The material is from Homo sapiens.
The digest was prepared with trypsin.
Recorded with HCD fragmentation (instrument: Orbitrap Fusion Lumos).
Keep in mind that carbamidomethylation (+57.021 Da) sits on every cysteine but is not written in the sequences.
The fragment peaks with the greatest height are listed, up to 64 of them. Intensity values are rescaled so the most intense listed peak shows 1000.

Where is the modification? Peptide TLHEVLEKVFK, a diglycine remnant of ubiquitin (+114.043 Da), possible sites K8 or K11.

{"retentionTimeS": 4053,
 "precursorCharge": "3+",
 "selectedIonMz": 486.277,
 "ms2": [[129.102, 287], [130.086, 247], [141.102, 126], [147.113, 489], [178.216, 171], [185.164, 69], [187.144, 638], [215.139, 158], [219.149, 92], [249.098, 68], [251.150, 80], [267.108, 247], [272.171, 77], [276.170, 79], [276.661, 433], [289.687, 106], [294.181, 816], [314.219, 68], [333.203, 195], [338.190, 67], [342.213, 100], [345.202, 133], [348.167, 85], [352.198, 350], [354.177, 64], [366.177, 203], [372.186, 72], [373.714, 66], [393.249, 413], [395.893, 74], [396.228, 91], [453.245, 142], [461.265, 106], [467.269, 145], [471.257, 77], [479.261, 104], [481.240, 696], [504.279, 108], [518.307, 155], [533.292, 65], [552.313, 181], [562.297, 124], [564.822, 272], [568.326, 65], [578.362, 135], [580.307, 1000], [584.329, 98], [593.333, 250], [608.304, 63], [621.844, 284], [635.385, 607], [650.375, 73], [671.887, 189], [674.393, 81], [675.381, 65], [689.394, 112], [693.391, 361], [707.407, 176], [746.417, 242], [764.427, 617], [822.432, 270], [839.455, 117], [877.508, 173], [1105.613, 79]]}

The signal assigned to y1 at 147.113, y2 at 294.181 and y3 at 393.249 is compatible with K8 and not with K11. The modification resides on K8; written in full, TLHEVLEK[+114.0429]VFK.

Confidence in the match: 0.99
Annotation: y1-H2O = 129.102, y1-NH3 = 130.086, y1 = 147.113, a2 = 187.144, b2 = 215.139, internal-HE-H2O = 249.098, internal-LH = 251.150, internal-HE = 267.108, y2-H2O = 276.170, y2 = 294.181, internal-K[+114.0429]V-CO = 314.219, internal-K[+114.0429]V = 342.213, internal-HEV-H2O = 348.167, b3 = 352.198, internal-EK[+114.0429]-H2O = 354.177, internal-HEV = 366.177, internal-EK[+114.0429] = 372.186, y5-H2O^2+ = 373.714, y3 = 393.249, a4 = 453.245, internal-EK[+114.0429]V = 471.257, internal-LHEV = 479.261, b4 = 481.240, a5 = 552.313, b5-H2O = 562.297, b5 = 580.307, y9^2+ = 621.844, y4 = 635.385, b6-H2O = 675.381, b6 = 693.391, y5-H2O = 746.417, y5 = 764.427, b7 = 822.432, y6 = 877.508, y8 = 1105.613